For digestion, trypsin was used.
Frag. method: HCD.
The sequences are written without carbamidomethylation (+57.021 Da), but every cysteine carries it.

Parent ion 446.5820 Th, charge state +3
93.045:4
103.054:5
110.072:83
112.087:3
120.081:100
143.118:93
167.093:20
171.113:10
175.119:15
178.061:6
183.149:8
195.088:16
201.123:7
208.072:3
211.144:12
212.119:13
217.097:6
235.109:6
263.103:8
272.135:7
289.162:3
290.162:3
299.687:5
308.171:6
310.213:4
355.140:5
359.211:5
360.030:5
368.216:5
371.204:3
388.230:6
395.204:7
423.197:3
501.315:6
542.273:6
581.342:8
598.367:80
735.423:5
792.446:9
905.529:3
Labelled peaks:
  120.08 imm F
  143.12 a2
  110.07 imm H
  598.37 y5
  167.09 internal-GH-CO
  195.09 internal-GH
  175.12 y1
  211.14 internal-PL
  171.11 b2
  792.45 y7
  581.34 y5-NH3
  263.10 internal-FD
  183.15 internal-PL-CO
  272.14 y2-NH3
  308.17 internal-LGH
  501.32 y4
  388.23 y3
  235.11 internal-FD-CO
  299.69 y5++
  368.22 y6++
  735.42 y6
  310.21 internal-PLV
  289.16 y2
  423.20 internal-DLGH
  371.20 y3-NH3
  905.53 y8
  112.09 imm R-NH3
Best match: GLFDLGHPLVNR 99%
Modified residues: none
Share of listed intensity explained: 88%
Backbone bonds with an ion: 9 of 11
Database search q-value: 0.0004